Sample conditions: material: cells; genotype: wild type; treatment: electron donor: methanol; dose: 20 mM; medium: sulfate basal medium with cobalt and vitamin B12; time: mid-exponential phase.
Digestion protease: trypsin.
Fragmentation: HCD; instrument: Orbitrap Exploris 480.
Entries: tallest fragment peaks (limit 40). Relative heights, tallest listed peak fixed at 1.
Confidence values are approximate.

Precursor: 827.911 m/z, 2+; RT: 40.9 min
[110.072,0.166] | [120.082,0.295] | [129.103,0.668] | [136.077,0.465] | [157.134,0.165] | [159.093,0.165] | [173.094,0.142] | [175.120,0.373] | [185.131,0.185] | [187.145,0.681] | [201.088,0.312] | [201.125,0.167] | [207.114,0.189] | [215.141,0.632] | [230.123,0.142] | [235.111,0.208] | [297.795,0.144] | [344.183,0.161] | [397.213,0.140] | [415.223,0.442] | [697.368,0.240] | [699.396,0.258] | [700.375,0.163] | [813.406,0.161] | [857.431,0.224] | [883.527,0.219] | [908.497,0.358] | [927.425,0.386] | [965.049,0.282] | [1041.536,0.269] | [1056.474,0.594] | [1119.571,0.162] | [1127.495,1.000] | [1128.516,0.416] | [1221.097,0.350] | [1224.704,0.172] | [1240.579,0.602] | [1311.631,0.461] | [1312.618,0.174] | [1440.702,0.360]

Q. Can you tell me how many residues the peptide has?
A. It contains 14 residues.

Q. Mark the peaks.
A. 175.120 -> y1 +R; 697.368 -> y5; 927.425 -> y7 +DD; 1056.474 -> y8 +E; 1127.495 -> y9 +A; 1240.579 -> y10 +L; 1311.631 -> y11 +A; 215.141 -> b2 +TL; 344.183 -> b3 +E; 415.223 -> b4 +A; 397.213 -> b4-H2O; 187.145 -> a2; 157.134 -> internal AL-CO; 173.094 -> internal EA-CO; 185.131 -> internal AL; 201.088 -> internal EA; 120.082 -> F immonium

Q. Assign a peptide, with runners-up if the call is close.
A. TLEALAEDDFFVER, confident, 99%